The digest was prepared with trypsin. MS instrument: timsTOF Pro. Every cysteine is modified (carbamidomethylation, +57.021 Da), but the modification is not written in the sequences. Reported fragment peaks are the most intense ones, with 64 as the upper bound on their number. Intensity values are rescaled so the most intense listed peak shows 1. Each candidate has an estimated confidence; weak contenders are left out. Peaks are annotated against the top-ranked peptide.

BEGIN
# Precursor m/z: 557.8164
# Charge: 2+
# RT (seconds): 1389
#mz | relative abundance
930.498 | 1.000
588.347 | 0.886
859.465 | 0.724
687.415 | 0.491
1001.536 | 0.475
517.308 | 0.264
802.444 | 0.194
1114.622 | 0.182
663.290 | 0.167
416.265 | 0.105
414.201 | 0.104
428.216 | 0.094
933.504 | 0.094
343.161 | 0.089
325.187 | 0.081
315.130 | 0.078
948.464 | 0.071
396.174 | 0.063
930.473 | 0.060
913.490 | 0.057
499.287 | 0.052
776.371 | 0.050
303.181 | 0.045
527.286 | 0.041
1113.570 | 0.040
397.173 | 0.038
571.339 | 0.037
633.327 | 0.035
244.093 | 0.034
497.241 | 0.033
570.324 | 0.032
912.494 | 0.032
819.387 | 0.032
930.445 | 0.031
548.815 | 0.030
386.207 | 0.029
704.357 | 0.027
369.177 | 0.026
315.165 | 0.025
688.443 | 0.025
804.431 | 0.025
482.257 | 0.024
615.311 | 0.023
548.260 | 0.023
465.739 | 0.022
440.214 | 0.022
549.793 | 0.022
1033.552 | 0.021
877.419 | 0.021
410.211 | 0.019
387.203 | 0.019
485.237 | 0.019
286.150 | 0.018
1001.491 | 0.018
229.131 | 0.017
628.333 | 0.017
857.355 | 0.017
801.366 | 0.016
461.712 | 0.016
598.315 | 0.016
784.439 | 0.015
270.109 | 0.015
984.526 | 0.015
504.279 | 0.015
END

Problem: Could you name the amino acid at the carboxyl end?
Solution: R (arginine).

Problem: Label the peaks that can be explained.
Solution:
y2	303.181
y3	416.265
y4	517.308
y5	588.347
y6	687.415
y7	802.444
y8	859.465
y9	930.498
y10	1001.536
b5	428.216
b6	527.286
b7	598.315
y2-NH3	286.150
y7-H2O	784.439
y9-H2O	912.494
y9-NH3	913.490
y10-NH3	984.526
b5-H2O	410.211
a6	499.287
a7	570.324
precursor-H2O++	548.815
precursor	1114.622
int. AGD	244.093
int. AAGD	315.130
int. AGDV	343.161

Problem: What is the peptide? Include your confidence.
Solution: IAAGDVATLQR
Certainty: firm
Not ruled out: none close

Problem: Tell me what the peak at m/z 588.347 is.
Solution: For m/z 588.347, the assignment is y5: the last 5 residues (ATLQR), charge 1+.

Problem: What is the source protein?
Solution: Histidine ammonia-lyase (hutH, Q579E8), residues 67 to 77.